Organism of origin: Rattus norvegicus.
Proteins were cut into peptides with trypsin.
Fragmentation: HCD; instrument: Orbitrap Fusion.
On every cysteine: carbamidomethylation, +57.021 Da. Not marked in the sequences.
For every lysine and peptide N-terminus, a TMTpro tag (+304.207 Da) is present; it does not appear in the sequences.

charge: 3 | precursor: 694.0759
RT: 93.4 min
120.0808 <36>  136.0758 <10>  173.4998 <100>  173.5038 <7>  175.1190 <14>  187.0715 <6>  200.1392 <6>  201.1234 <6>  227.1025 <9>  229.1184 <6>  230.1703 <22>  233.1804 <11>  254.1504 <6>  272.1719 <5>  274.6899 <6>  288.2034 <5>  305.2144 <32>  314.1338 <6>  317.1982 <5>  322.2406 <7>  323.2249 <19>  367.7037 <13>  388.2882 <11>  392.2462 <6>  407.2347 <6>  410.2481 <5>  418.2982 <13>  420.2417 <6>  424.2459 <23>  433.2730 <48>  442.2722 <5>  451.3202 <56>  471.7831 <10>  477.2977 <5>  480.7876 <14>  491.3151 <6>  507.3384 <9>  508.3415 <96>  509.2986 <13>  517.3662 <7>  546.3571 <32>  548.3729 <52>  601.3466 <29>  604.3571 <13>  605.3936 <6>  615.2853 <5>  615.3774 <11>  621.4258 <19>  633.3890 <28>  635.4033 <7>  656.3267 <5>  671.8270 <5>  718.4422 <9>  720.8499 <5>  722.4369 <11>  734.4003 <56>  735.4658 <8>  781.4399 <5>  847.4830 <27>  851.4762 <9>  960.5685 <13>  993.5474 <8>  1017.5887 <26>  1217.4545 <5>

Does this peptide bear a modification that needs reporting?
No.

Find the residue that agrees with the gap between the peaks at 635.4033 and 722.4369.
It works out to 87.0336, which fits serine (S) (residue mass 87.0320).

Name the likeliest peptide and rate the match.
SVNEILGLVESSPK
Conf.: very strong, 99%

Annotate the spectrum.
274.69 (y_2^2), 305.21 (tag ion), 392.25 (b_1), 451.32 (y_1), 491.32 (b_2), 548.37 (y_2), 635.40 (y_3), 722.44 (y_4), 734.40 (b_4), 847.48 (b_5), 851.48 (y_5), 960.57 (b_6), 1017.59 (b_7)

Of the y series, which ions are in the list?
y1, y2, y3, y4 and y5.

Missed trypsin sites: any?
No site was missed.

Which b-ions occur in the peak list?
b1, b2, b4, b5, b6 and b7.